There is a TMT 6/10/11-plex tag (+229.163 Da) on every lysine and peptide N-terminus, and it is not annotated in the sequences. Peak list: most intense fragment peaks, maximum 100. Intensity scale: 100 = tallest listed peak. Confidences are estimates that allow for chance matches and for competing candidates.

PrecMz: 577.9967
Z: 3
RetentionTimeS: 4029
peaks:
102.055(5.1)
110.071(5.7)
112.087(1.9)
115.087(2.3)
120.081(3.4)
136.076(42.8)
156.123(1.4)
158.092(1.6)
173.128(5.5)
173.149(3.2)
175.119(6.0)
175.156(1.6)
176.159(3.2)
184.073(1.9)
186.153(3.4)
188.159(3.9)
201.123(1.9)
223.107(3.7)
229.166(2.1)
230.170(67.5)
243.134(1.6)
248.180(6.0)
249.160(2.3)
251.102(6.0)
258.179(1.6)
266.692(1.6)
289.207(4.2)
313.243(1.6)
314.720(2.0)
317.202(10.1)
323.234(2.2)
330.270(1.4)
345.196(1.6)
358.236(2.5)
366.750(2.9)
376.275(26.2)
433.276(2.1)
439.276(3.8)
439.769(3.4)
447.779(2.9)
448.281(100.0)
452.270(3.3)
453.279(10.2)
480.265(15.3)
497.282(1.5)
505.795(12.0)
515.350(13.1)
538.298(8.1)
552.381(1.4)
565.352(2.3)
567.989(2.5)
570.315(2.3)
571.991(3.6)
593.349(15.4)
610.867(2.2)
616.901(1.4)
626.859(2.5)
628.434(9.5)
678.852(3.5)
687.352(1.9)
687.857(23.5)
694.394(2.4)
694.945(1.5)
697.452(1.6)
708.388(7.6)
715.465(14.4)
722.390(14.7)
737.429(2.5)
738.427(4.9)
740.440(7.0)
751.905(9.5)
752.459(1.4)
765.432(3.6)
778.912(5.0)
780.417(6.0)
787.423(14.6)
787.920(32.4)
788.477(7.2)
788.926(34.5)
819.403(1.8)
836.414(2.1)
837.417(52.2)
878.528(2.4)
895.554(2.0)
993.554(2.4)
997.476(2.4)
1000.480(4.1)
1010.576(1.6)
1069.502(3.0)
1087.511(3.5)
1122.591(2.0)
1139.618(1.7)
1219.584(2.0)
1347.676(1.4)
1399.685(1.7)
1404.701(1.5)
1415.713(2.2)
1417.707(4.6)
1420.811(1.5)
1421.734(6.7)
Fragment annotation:
immonium E	102.055
immonium R-NH3	112.087
immonium Y	136.076
internal SL-CO	173.128
internal SL	201.123
internal YS-CO	223.107
tag ion	230.170
internal LE	243.134
internal YS	251.102
y2-NH3++	258.179
y2++	266.692
a1+	289.207
y3-NH3++	314.720
b1+	317.202
y3++	323.234
y4-NH3++	358.236
y4++	366.750
y1+	376.275
y5-H2O++	439.276
y5-NH3++	439.769
y5++	448.281
a2+	452.270
b2+	480.265
y6-NH3++	497.282
y6++	505.795
y2-NH3+	515.350
a3+	565.352
y7++	570.315
p-H2O+++	571.991
b3+	593.349
y8++	626.859
y3-NH3+	628.434
b9++	678.852
a4+	694.394
y9++	708.388
y4-NH3+	715.465
b4+	722.390
b5-H2O+	819.403
b5+	837.417
y5-NH3+	878.528
y5+	895.554
y6-NH3+	993.554
b6+	1000.480
y6+	1010.576
b7-H2O+	1069.502
b7+	1087.511
y7-NH3+	1122.591
y7+	1139.618
Best match: SYLEDYSLRK
Reliability: 99%
Modified residues: only the fixed ones
Chemical formula: C73[13C]8H128N16[15N]2O23
Explained intensity: 65%
Bonds covered: 9 of 9
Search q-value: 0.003
From protein: Merozoite surface protein 1 (MSP1, Q8I0U8)
Location: 569-578
Protein's organism: Plasmodium falciparum
Measured neutral mass: 1730.968 Da

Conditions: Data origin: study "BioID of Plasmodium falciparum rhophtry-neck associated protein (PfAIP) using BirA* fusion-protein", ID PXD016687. This sample is of Plasmodium falciparum origin. Sample details: material: schizont-infected erythrocytes; genotype: PfAIP-2xFKBP-GFP with mCherry-FRB-BirA* ligase; extract: streptavidin enrichment of biotinylated proteins; method: TMT labelling, nanoLC-MS/MS Q Exactive Plus, positive DDA; mixed samples: rapalog-treated and untreated. The protease used was trypsin.